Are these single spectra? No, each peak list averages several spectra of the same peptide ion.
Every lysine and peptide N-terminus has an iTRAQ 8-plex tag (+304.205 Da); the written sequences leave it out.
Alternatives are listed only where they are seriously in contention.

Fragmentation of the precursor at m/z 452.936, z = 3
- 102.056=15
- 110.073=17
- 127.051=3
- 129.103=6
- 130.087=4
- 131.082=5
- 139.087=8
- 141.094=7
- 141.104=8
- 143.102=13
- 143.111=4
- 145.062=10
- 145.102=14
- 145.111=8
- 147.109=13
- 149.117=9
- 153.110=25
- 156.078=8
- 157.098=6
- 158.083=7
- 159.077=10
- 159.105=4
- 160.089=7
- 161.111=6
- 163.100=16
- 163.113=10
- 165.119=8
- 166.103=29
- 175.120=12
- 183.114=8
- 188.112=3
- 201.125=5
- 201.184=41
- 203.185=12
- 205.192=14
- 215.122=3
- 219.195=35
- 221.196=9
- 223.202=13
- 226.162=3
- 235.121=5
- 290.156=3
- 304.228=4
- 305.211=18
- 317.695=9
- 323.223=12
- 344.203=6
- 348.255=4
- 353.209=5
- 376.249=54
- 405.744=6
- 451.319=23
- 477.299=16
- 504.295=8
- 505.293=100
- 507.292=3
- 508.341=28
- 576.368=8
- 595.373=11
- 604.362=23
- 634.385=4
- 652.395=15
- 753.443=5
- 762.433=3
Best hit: AEVTGSGK, firm
Elemental formula: C44[13C]14H101N15[15N]2O19 | Calculated mass: 1355.7870 Da | Bond coverage: 7 of 7 | Organism: Escherichia coli | Stretches of unproven order: none
Fragment annotation:
- 102.06: imm. E
- 226.16: y1 2+
- 305.21: intact tag
- 317.70: y4-H2O 2+
- 348.26: a1
- 376.25: b1
- 451.32: y1
- 477.30: a2
- 505.29: b2
- 508.34: y2
- 576.37: a3
- 595.37: y3
- 604.36: b3
- 634.39: y4-H2O
- 652.40: y4
- 753.44: y5
- 762.43: b5

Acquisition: The sample was obtained from Escherichia coli. Peptide fragmentation: HCD.